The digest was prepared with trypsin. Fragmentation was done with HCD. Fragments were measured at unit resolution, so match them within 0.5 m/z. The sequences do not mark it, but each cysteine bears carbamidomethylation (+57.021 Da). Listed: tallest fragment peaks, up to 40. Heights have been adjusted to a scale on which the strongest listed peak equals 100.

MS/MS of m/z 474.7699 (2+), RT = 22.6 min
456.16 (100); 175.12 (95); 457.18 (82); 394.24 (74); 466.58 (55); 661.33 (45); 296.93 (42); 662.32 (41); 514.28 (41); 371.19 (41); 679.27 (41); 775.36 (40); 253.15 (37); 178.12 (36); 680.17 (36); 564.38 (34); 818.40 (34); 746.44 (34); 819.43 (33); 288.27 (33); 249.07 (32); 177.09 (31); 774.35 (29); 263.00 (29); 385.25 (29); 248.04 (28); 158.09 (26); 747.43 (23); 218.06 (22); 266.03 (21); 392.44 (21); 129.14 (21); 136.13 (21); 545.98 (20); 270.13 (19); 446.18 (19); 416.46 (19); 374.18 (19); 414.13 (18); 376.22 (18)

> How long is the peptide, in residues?
It has 7 residues.

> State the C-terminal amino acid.
Arginine [R].

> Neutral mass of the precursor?
Mass (neutral) 947.525 Da, computed as (m/z − 1.00728) × 2.

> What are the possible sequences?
{"IRDEFLR": "confident"}

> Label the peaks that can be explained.
158.09: y1-NH3+, 175.12: y1+, 253.15: b2-NH3+, 270.13: b2+, 288.27: y2+, 385.25: b3+, 514.28: b4+, 564.38: y4+, 661.33: b5+, 679.27: y5+, 774.35: b6+

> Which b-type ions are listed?
b2, b3, b4, b5 and b6.

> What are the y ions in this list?
y1, y2, y4 and y5.

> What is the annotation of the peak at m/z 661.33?
m/z 661.33 is b5+: the first 5 residues (IRDEF), charge 1+.

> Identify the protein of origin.
Guanine nucleotide-binding protein G(s) subunit alpha (GNAS, P29797), residues 344 to 350; the same sequence is also encoded elsewhere (other genes: 2).